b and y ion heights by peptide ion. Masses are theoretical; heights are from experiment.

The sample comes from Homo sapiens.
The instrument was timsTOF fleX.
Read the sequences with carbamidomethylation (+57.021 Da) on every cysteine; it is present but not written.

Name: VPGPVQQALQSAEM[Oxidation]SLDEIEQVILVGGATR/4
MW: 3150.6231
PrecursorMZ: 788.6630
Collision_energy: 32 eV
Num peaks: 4
560.315 430 y6
673.399 597 y7
786.483 333 y8
890.509 999 b9

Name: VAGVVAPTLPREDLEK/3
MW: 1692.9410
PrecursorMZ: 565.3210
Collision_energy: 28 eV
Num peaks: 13
327.203 342 b4
426.271 476 b5
500.277 563 y8++
599.327 550 y10++
634.846 442 y11++
684.380 999 y12++
733.914 322 y13++
762.425 818 y14++
797.944 463 y15++
886.463 349 y7
1100.595 288 y9
1197.647 60 y10
1268.684 194 y11

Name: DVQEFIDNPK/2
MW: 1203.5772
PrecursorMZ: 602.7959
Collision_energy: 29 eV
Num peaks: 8
343.161 688 b3
472.204 641 b4
473.235 999 y4
586.320 688 y5
619.272 217 b5
733.388 104 y6
862.430 198 y7
990.489 424 y8

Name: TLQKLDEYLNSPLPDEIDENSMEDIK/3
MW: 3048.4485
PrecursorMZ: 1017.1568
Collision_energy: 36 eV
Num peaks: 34
343.198 157 b3
504.266 285 y4
552.800 460 b9++
584.377 121 b5
609.822 999 b10++
635.307 121 y5
653.338 460 b11++
699.404 194 b6
701.864 702 b12++
758.406 581 b13++
767.833 630 y13++
824.375 309 y14++
828.446 460 b7
836.382 54 y7
872.901 599 y15++
916.417 309 y16++
928.967 200 b16++
965.424 285 y8
973.438 539 y17++
985.509 297 b17++
991.509 303 b8
1029.980 67 y18++
1080.451 309 y9
1104.594 303 b9
1111.512 297 y19++
1164.566 424 b20++
1193.535 200 y10
1218.636 285 b10
1305.668 224 b11
1322.578 67 y11
1402.721 145 b12
1437.605 272 y12
1515.805 478 b13
1534.658 54 y13

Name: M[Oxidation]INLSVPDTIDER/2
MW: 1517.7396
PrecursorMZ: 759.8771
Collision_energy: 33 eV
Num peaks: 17
261.127 638 b2
304.162 278 y2
375.170 786 b3
419.188 291 y3
488.254 384 b4
532.273 46 y4
575.286 430 b5
633.320 384 y5
674.354 319 b6
748.347 185 y6
845.400 999 y7
886.434 157 b8
944.468 217 y8
987.482 92 b9
1031.500 291 y9
1144.584 240 y10
1258.627 245 y11

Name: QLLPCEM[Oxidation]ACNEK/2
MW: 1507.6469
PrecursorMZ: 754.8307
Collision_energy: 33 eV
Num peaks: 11
242.150 714 b2
355.234 440 b3
550.229 738 y4
621.266 606 y5
741.360 452 b6
768.302 309 y6
897.344 535 y7
959.432 630 b8
1057.375 619 y8
1154.427 999 y9
1267.512 583 y10

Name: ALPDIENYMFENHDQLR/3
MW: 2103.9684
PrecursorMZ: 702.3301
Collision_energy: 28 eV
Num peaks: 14
416.262 643 y3
456.220 831 y7++
510.292 613 b5
595.275 524 y9++
668.347 188 y5
676.806 406 y10++
733.828 791 y11++
782.390 860 y6
798.349 999 y12++
854.891 277 y13++
911.433 317 y7
912.404 791 y14++
960.931 900 y15++
1189.542 247 y9